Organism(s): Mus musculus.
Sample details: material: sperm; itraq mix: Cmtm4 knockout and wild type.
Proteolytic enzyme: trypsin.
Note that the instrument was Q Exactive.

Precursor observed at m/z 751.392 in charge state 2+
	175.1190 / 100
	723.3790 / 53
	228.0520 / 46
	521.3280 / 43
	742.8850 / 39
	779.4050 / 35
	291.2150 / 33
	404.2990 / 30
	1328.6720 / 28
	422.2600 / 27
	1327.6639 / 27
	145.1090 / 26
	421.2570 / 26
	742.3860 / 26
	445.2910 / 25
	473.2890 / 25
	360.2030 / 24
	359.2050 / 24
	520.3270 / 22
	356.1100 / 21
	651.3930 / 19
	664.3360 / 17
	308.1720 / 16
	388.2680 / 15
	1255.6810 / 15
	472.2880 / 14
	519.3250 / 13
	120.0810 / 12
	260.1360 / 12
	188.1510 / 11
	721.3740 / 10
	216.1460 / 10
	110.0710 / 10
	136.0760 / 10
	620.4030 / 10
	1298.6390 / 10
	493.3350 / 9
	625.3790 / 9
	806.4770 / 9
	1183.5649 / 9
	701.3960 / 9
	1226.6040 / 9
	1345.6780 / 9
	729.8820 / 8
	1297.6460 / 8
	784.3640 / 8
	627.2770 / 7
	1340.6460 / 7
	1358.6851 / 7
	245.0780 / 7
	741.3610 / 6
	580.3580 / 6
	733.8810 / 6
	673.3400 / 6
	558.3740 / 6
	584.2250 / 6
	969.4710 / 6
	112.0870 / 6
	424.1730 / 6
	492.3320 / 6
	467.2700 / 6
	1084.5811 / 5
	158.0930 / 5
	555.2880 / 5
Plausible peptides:
1. [+144.1021]-ASGIIDTLFQDR, carrying a sodium ion in place of a proton (+21.982 Da) at an undetermined site - probable, 90%
Observed mass: 1500.769 Da
Peak labels: 175.1190 = y_1; 723.3790 = b_6; 742.8850 = prec-NH3^2; 779.4050 = y_6; 1328.6720 = b_11 13C; 1327.6639 = b_11; 145.1090 = whole tag; 742.3860 = prec-H2O^2; 445.2910 = a_4; 473.2890 = b_4; 360.2030 = b_3; 120.0810 = immonium F; 188.1510 = a_1; 216.1460 = b_1; 112.0870 = immonium R-NH3; 1084.5811 = b_9; 158.0930 = y_1-NH3